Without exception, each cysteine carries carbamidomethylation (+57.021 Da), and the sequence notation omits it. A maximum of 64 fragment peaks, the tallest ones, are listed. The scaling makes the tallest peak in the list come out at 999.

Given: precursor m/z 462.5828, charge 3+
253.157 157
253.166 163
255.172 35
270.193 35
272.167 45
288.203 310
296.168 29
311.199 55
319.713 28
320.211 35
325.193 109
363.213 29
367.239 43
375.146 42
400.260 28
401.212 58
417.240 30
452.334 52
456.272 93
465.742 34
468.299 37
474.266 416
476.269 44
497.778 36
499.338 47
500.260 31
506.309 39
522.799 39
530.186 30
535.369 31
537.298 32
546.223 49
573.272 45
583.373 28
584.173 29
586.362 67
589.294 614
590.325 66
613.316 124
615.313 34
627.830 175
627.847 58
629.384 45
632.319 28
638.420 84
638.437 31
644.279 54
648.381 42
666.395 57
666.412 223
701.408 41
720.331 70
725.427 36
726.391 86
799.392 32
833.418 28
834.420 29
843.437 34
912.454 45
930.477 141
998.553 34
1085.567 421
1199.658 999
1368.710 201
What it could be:
1. WLRPLMN[Deamidated]GEIR: 0.99
Modified residues: deamidation on N7 | Mass error: -1.4 ppm | Intensity explained: 51% | Protein: Acyl-CoA dehydrogenase (CCNA_00726, A0A0H3C5E8) | Position in protein: 133-143
Fragment ions: 270.193: y2-H2O, 288.203: y2, 325.193: b5-NH3^2, 417.240: y3, 456.272: b3, 465.742: y8^2, 474.266: y4, 589.294: y5, 666.412: b5, 720.331: y6, 833.418: y7, 834.420: y7+i, 912.454: y8-H2O, 930.477: y8, 1199.658: y10

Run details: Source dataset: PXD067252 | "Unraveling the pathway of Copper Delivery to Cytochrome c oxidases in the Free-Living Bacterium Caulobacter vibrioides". organism=Caulobacter vibrioides NA1000. The sample: strain: NA1000; material: whole cells. The enzyme used for digestion was trypsin. Note that the instrument was timsTOF Pro.